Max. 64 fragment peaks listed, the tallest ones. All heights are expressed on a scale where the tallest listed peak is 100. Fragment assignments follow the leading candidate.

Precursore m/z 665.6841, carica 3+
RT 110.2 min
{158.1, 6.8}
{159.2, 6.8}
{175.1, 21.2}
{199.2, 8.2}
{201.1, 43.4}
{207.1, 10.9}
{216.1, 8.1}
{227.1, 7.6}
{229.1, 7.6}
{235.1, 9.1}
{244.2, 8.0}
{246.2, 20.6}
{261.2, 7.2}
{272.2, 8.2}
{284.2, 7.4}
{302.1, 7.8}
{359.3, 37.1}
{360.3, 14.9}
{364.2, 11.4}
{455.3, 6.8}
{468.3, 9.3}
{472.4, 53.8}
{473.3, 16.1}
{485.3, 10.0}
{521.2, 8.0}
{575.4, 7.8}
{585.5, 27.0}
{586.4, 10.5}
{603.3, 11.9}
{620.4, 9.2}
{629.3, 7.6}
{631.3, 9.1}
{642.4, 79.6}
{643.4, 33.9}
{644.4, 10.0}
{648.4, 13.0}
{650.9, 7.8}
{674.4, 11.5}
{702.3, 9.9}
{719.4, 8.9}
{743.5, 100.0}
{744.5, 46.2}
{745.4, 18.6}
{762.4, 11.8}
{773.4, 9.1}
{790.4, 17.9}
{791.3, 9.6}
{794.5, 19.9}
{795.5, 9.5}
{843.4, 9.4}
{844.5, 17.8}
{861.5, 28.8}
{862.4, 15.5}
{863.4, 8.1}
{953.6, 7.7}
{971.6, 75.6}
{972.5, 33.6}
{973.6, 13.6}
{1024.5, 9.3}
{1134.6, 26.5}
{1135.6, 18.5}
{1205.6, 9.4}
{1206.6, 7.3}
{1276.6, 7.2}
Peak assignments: 158.1 = y1-NH3+, 175.1 = y1+, 229.1 = y2-NH3+, 246.2 = y2+, 359.3 = y3+, 455.3 = y4-NH3+, 468.3 = b5-NH3+, 472.4 = y4+, 473.3 = y4+ isotope, 485.3 = b5+, 585.5 = y5+, 586.4 = y5+ isotope, 603.3 = y10++, 620.4 = a6+, 631.3 = b6-NH3+, 642.4 = y6+, 643.4 = y6+ isotope, 648.4 = b6+, 674.4 = y12++, 702.3 = b7-NH3+, 719.4 = b7+, 743.5 = y7+, 744.5 = y7+ isotope, 762.4 = b14++ or a8+, 773.4 = b8-NH3+, 790.4 = b8+, 791.3 = b8+ isotope, 843.4 = b9-H2O+, 844.5 = b9-NH3+, 861.5 = b9+, 862.4 = b9+ isotope, 953.6 = y8-H2O+, 971.6 = y8+, 972.5 = y8+ isotope, 1024.5 = b10+, 1134.6 = y9+, 1135.6 = y9+ isotope, 1205.6 = y10+, 1206.6 = y10+ isotope, 1276.6 = y11+
Hits:
  VGLTNYAAAYC(+125.05)TGLLLAR, probability 0.99
Mods: N-ethylmaleimide on C11 | Monoisotopic mass: 1994.0295 Da | Share of listed intensity explained: 76% | Bonds covered: 13 of 17 | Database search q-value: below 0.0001

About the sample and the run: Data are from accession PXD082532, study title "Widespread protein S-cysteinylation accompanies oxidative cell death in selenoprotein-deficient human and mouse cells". The study's record names Homo sapiens and Mus musculus. Sample conditions: extract: in-gel tryptic digest. Protein digestion was performed with trypsin. Measured on Orbitrap Fusion Lumos (HCD). Fragment m/z values are accurate only to about 0.5.